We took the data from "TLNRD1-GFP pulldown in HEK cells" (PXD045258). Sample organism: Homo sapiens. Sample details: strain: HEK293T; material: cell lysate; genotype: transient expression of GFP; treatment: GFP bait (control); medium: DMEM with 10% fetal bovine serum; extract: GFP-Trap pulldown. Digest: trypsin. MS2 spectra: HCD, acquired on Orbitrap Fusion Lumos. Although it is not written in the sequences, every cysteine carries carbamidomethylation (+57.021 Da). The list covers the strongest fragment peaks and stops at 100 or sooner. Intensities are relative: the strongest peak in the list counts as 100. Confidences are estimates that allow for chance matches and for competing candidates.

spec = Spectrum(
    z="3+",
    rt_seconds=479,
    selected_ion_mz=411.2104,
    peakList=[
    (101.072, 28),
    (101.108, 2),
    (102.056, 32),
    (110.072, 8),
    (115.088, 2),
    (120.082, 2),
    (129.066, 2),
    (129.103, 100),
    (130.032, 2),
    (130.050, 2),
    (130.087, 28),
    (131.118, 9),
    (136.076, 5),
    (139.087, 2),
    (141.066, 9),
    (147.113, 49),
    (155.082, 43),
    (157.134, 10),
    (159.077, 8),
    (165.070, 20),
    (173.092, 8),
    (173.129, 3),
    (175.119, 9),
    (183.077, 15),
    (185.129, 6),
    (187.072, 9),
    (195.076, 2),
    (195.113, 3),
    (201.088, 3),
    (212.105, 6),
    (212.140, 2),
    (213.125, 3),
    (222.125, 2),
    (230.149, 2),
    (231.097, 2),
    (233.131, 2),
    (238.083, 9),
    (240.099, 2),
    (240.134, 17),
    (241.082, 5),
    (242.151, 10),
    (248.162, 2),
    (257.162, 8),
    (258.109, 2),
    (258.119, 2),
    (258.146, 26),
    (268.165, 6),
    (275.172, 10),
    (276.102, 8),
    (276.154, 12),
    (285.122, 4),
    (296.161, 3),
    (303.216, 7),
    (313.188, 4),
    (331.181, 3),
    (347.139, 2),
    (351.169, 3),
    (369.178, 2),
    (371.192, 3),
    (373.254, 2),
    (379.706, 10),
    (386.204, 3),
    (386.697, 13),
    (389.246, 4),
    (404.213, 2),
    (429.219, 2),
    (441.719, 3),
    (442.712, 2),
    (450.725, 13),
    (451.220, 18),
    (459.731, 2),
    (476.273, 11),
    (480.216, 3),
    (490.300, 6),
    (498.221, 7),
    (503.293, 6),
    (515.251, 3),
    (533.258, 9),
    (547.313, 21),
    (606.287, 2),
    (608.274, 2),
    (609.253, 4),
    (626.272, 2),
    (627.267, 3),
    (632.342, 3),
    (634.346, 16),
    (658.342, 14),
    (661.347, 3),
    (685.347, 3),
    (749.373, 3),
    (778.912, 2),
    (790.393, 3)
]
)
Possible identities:
* EALQEKEEQK (confidence 0.99)
Modifications: none | Chemical formula: C51H86N14O21 | Calculated monoisotopic mass: 1230.6092 Da | Precursor error: +0.1 ppm | From protein: Splicing factor 3B subunit 2 (SF3B2, Q13435) | Measured neutral mass: 1230.609 Da | Order not shown by the fragments: E1-A2
What each peak is: 101.072 -> immonium Q; 101.108 -> immonium K; 102.056 -> a1+; 129.103 -> y1-H2O+; 130.087 -> y1-NH3+; 147.113 -> y1+; 173.092 -> a2+; 183.077 -> b2-H2O+; 201.088 -> b2+; 257.162 -> y2-H2O+; 258.146 -> y2-NH3+; 275.172 -> y2+; 296.161 -> b3-H2O+; 313.188 -> int(ALQ); 331.181 -> y5++; 371.192 -> int(LQE); 386.204 -> y3-H2O+; 386.697 -> y6-H2O++; 404.213 -> y3+; 450.725 -> y7-H2O++; 451.220 -> y7-NH3++; 459.731 -> y7++; 515.251 -> y4-H2O+; 533.258 -> y4+; 661.347 -> y5+; 790.393 -> y6+